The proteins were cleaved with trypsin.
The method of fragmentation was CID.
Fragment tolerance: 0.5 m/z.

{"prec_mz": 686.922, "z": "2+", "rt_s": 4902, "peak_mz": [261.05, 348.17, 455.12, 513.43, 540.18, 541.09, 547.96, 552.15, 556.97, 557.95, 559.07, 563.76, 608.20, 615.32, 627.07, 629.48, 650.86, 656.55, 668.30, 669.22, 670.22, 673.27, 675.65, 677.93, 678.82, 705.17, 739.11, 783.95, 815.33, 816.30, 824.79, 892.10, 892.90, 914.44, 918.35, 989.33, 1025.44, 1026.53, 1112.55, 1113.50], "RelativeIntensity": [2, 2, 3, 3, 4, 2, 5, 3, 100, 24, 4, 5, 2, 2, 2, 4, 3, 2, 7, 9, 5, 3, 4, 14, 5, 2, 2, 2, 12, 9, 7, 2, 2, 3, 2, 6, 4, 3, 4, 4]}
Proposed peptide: IFPTVFPALLVR 90%
Formula: C69H109N15O14
Matched intensity: 54%
Bonds covered: 4 of 11
Measured neutral mass: 1371.829 Da
Fragment annotation:
668.30 → y6
815.33 → y7
914.44 → y8
1112.55 → y10
556.97 → y10^2
261.05 → b2
705.17 → b6
540.18 → b5-18
677.93 → parent-18^2
1113.50 → y10+i